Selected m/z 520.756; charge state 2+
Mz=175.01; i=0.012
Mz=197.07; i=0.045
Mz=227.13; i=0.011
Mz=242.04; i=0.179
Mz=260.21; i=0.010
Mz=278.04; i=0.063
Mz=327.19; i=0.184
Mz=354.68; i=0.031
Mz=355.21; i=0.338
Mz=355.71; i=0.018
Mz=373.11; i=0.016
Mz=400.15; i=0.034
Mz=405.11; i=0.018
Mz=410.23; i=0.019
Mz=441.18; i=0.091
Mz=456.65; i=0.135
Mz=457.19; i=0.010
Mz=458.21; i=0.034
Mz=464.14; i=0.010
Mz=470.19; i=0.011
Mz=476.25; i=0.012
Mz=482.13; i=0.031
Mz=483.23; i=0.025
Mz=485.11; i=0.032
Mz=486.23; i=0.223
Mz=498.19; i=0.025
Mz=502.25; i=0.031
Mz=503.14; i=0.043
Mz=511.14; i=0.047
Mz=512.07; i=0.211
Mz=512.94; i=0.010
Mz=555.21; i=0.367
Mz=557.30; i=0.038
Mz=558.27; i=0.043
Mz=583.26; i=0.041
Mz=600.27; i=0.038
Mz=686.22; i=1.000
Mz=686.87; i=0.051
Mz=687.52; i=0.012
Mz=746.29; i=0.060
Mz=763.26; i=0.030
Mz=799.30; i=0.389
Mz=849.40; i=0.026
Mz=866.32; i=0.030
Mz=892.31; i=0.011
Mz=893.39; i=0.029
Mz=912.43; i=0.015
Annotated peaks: 278.04 y2, 441.18 y3, 555.21 y4, 686.22 y5, 799.30 y6, 400.15 y6^2, 456.65 y7^2, 485.11 y8^2, 242.04 b3, 355.21 b4, 486.23 b5, 600.27 b6, 763.26 b7, 866.32 b8, 583.26 b6-NH3, 746.29 b7-NH3, 849.40 b8-NH3, 327.19 a4, 458.21 a5
Putative IDs:
#1 AGLIMNYCR - 0.99
PTMs: none
Molecular formula: C44H73N13O12S2
Bonds covered: 8 of 8
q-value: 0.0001
Taxon: Homo sapiens

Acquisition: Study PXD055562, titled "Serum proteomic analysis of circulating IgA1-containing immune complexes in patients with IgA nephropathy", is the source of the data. Derived from Homo sapiens. The study asks which serum proteins travel with IgA1 in circulating immune complexes in IgA nephropathy. Serum IgA1 from patients and healthy controls was purified and separated by size exclusion chromatography into three molecular forms: immune complexes, polymeric IgA1 and monomeric IgA1. Each form was proteolytically digested and its proteome profiled by LC-MS. The digestion used trypsin. Instrument used: LTQ Orbitrap Velos. Fragment tolerance: 0.5 m/z.